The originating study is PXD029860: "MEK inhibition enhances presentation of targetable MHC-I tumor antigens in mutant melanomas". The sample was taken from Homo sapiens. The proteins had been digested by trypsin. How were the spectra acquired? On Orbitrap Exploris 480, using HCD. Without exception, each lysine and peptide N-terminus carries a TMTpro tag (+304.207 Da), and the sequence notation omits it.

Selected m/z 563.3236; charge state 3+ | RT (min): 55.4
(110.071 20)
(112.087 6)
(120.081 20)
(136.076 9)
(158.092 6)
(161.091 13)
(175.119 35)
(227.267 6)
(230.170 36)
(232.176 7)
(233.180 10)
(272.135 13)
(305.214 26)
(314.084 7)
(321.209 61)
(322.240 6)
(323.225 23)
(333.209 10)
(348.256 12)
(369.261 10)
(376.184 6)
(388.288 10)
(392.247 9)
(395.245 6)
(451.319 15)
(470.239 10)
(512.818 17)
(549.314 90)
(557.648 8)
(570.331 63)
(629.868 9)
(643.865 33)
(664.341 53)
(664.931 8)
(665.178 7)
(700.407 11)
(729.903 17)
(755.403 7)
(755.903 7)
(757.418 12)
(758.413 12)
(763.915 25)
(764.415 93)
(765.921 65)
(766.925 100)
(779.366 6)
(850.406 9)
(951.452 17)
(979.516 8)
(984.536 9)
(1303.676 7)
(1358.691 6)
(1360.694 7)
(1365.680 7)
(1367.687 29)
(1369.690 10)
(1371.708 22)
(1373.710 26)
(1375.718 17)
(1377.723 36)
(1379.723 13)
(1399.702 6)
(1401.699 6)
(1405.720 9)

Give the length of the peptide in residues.
9 residues long.

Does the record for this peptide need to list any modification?
Modifications to report: none.

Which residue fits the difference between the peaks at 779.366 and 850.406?
A difference of 71.040 is observed; it matches alanine (A), residue mass 71.037.

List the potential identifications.
1. KTADDFLNR - 99%

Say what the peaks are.
549.314 -> y4+, 570.331 -> b5++, 664.341 -> y5+, 175.119 -> y1+, 643.865 -> b6++, 305.214 -> cleaved tag, 120.081 -> immonium F, 512.818 -> b4++, 951.452 -> y8+, 272.135 -> y2-NH3+, 700.407 -> b7++, 369.261 -> b1++, 850.406 -> y7+, 557.648 -> prec-NH3+++, 158.092 -> y1-NH3+, 779.366 -> y6+, 112.087 -> immonium R-NH3, 376.184 -> internal-DFL